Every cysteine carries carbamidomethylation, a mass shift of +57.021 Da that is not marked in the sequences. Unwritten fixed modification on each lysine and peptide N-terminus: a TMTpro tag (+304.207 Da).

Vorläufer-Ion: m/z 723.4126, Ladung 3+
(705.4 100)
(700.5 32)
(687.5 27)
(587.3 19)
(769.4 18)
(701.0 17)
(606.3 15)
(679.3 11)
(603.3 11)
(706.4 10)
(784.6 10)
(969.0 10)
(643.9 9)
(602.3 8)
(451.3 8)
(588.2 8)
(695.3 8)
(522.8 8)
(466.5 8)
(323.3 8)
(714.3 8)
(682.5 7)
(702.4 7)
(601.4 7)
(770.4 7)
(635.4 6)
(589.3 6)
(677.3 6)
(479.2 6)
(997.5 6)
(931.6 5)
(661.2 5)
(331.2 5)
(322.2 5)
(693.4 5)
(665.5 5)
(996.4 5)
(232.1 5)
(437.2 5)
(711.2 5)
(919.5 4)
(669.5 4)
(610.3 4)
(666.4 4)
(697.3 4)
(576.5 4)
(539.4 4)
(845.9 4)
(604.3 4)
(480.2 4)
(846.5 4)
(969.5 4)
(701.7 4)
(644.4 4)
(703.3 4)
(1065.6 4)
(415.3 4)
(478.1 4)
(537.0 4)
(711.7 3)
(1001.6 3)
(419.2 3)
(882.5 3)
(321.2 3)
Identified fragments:
ion	m/z
b10²⁺	700.5
b8²⁺	587.3
y7	769.4
b5	784.6
b15²⁺	969.0
b9²⁺	643.9
b7²⁺	522.8
y6	682.5
y7 isotope	770.4
b6	931.6
y3	331.2
y9	996.4
y2	232.1
y8	882.5
Putative peptide: GIPLVFLQNISGFM[+15.9949]VGR - 90%
Modified residues: oxidation on M14 | Molecular formula: C94[13C]7H163N23[15N]2O25S | Error: +0.5 ppm | Bonds covered: 9 of 16 | Protein: Methylcrotonyl-CoA carboxylase carboxyl transferase subunit (KY5_2916, A0A291Q923) | Protein positions: 370-386 | Species: Streptomyces formicae | Neutral mass: 2167.216 Da | Order taken from the database: G1-V5, G12-M14, G16-R17

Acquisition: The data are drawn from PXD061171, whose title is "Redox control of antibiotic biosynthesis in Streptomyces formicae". In terms of species, the sample is from Streptomyces formicae. Conditions of this sample: material: whole-cell biomass; medium: SFM agar; time: 5 days growth. The sample was digested using trypsin. For these measurements the instrument was Orbitrap Eclipse and fragmentation was done by CID. Fragment masses are of low resolution, good to about 0.5 m/z.